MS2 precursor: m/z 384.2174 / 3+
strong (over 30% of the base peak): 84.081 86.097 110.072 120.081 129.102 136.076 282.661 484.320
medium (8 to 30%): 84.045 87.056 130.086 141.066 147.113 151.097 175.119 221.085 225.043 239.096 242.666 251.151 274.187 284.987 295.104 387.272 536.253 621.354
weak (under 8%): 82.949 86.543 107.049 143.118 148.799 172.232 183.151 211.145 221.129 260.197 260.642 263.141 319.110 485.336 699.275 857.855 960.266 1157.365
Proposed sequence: KYFNNPLVR
Posterior probability: 0.98
Calculated mass: 1149.6295 Da; Precursor error: +0.8 ppm; Intensity explained: 47%; Bonds covered: 4 of 8; Precursor neutral mass: 1149.630 Da; Residues the ladder does not order: K1-N5
Fragment assignments: 86.097 (imm(L/I)) | 84.081 (imm(K-NH3)) | 120.081 (imm(F)) | 484.320 (y4) | 136.076 (imm(Y)) | 387.272 (y3) | 274.187 (y2) | 242.666 (y4²⁺) | 175.119 (y1) | 87.056 (imm(N)) | 536.253 (b4-NH3)

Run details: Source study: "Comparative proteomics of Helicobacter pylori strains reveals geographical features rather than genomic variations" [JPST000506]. Experimental condition: organism: Helicobacter pylori. The sample was digested using trypsin.